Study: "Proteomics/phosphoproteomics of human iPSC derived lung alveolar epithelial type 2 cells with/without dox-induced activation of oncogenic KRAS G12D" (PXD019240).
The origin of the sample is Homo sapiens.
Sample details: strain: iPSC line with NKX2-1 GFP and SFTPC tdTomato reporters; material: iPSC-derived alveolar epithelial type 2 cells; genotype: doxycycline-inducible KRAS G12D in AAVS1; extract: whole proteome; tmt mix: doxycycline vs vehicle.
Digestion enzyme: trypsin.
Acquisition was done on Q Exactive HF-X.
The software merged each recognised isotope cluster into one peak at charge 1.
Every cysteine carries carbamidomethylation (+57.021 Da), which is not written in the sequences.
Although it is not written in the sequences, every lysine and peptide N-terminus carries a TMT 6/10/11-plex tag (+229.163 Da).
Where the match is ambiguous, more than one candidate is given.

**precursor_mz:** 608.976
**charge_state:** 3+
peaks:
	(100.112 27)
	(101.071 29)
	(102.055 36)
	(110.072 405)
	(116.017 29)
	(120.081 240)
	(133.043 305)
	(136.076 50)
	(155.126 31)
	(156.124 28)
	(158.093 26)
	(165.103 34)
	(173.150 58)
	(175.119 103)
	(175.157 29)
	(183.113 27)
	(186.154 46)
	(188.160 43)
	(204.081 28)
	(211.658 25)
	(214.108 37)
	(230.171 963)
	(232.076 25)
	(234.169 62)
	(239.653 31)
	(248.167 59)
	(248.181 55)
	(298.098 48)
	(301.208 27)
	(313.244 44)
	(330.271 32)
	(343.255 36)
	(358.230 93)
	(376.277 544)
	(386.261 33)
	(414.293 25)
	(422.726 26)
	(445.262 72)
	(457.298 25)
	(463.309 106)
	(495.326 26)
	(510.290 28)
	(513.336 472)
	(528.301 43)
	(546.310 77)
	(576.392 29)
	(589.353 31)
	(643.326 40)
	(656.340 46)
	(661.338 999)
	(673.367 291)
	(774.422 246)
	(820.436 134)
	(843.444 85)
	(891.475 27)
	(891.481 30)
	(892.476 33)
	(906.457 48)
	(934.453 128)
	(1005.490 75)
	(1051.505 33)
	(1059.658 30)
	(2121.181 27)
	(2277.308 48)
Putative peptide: GASTDICAFCHK 0.99
Modifications: only the fixed ones | Chemical formula: C72[13C]8H127N19[15N]2O23S2 | Calculated monoisotopic mass: 1823.9064 Da | Share of listed intensity explained: 78% | Bonds covered: 10 of 11 | Protein: Filamin-binding LIM protein 1 (FBLIM1, Q8WUP2) | Protein positions: 177-188 | Organism: Homo sapiens | Observed mass: 1823.906 Da | Stretches of unproven order: G1-A2
Ion assignments: H immonium = 110.072, F immonium = 120.081, C(cam) immonium = 133.043, int(CA-CO) = 204.081, whole tag = 230.171, int(CA) = 232.076, int(CH) = 298.098, b2 = 358.230, y1 = 376.277, b3 = 445.262, y2-H2O = 495.326, y2 = 513.336, b4-H2O = 528.301, b4 = 546.310, b5-H2O = 643.326, y3-NH3 = 656.340, b5 = 661.338, y3 = 673.367, b6 = 774.422, y4 = 820.436, y5 = 891.475, a7 = 906.457, b7 = 934.453, b8 = 1005.490, y6 = 1051.505